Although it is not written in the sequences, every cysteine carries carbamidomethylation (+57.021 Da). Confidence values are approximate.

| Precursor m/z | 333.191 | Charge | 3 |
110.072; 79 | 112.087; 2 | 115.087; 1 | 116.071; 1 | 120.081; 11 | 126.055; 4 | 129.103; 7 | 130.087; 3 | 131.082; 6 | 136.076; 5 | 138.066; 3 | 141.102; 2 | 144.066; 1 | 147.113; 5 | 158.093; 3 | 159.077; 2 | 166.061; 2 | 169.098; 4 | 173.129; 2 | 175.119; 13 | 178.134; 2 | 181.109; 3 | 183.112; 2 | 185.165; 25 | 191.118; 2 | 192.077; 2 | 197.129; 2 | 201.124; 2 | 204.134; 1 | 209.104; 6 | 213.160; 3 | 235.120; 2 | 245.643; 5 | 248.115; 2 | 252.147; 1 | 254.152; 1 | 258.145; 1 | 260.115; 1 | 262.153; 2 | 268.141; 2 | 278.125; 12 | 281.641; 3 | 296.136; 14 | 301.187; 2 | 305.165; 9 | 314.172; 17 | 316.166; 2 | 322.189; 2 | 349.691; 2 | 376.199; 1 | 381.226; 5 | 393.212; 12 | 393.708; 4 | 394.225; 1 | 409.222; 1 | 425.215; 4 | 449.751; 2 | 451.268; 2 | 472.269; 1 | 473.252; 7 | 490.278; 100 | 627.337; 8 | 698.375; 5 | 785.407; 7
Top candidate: VISAHPAFR
Est. probability: 99%
Formula: C46H72N14O11
Calculated monoisotopic mass: 996.5505 Da
Share of listed intensity explained: 81%
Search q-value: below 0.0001
Observed mass: 996.551 Da
Residues the ladder does not order: P6-A7
What each peak is: y1+ (175.12); y2+ (322.19); y4+ (490.28); y4++ (245.64); y5+ (627.34); y5++ (314.17); y6+ (698.38); y6++ (349.69); y7+ (785.41); y8++ (449.75); b2+ (213.16); y1-NH3+ (158.09); y2-NH3+ (305.17); y3-NH3+ (376.20); y4-H2O+ (472.27); y4-NH3+ (473.25); a2+ (185.17); int(SA-CO) (131.08); int(PA-CO) (141.10); int(SA) (159.08); int(PA) (169.10); int(IS-CO) (173.13); int(AH-CO) (181.11); int(IS-H2O) (183.11); int(IS) (201.12); int(AH) (209.10); int(HP) (235.12); int(SAH-H2O) (278.13); int(SAH) (296.14); int(PAF) (316.17); int(ISAH) (409.22); Imm-H (110.07); Imm-R-NH3 (112.09); Imm-F (120.08)

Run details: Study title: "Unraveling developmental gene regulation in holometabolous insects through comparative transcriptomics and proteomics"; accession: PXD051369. The sample material stems from Bombyx mori. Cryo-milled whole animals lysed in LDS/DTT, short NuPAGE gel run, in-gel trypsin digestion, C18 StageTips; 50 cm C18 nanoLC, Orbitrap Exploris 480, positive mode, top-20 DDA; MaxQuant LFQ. Recorded for this sample: material: whole animal; time: pupa, day 3 post-pupation; stage: pupa. Digestion was done with trypsin. Instrument: Orbitrap Exploris 480 (fragmentation by HCD).